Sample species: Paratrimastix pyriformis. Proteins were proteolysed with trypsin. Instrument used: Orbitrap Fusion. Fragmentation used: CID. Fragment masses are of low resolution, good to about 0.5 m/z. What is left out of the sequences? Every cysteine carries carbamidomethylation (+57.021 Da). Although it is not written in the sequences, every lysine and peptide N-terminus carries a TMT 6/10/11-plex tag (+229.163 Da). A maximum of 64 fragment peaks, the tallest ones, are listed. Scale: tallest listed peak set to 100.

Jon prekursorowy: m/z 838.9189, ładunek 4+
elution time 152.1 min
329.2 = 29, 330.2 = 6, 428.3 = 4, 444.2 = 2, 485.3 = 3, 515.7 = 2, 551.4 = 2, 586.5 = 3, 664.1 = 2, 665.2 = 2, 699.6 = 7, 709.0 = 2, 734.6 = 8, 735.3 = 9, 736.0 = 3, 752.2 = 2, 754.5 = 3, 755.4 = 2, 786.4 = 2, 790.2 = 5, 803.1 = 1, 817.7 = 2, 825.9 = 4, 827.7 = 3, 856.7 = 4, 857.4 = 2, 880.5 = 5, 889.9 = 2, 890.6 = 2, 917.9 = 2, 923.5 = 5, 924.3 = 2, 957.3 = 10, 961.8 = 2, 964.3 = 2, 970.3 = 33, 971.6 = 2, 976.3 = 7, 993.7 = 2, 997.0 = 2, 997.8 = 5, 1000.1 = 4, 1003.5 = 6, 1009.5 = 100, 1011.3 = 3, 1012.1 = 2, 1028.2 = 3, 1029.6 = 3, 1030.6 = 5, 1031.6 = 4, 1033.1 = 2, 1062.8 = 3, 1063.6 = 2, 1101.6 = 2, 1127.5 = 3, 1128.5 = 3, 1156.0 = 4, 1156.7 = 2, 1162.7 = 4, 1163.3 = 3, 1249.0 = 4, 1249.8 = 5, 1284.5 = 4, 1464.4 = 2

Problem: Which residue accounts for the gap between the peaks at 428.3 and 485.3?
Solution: It works out to 57.0, which fits glycine (G) (residue mass 57.0).

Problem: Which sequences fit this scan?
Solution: VPLFAGDHEAAGLAAEDVMEGWAAETGVPGR
Confidence: 99%

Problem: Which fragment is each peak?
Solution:
| m/z | ion |
|---|---|
| 329.2 | y3 or b1 |
| 428.3 | y4 |
| 485.3 | y5 |
| 586.5 | y6 |
| 754.5 | b13++ |
| 790.2 | b14++ |
| 923.5 | y18++ |
| 997.0 | b18++ |
| 1062.8 | b19++ |